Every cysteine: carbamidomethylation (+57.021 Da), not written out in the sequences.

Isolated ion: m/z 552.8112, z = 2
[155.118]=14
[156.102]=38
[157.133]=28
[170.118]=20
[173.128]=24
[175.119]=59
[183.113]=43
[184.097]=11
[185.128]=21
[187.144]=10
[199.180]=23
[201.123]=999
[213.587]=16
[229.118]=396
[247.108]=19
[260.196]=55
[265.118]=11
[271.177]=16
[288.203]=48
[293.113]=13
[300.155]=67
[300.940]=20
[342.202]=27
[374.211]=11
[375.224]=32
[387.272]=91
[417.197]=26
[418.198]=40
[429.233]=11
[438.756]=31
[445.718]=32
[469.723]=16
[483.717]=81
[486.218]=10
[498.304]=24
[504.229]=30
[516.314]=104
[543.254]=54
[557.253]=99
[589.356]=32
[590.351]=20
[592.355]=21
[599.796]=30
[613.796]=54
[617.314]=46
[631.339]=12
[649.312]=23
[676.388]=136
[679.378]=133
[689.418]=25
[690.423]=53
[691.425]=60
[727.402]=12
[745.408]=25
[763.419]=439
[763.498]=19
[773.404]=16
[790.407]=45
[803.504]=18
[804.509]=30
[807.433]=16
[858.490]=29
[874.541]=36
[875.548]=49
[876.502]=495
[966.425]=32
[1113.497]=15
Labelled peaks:
* 260.20 = y2 +LK
* 375.22 = y3 +D
* 589.36 = y4 +K[+86.0368]
* 676.39 = y5 +S
* 763.42 = y6 +S
* 876.50 = y7 +L
* 438.76 = y7(2+)
* 229.12 = b2 +DI
* 342.20 = b3 +L
* 429.23 = b4 +S
* 745.41 = y6-H2O
* 858.49 = y7-H2O
* 201.12 = a2
* 417.20 = SK[+86.0368]D internal
* 504.23 = SSK[+86.0368]D internal
Possible identities:
- DILSSK[+86.0368]DLK 0.90
Elemental formula: C48H85N11O18; Mass error: +0.4 ppm; Bond coverage: 6 of 8; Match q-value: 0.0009; Measured neutral mass: 1103.608 Da

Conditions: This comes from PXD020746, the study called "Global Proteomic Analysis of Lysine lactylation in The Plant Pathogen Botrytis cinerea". The sample: organism: Botrytis cinerea; strain: B05.10; material: mycelium; genotype: wild type; medium: YEPD; extract: anti-lactyllysine enriched tryptic peptides. The digest was prepared with trypsin. MS/MS on Q Exactive HF, fragmentation by HCD.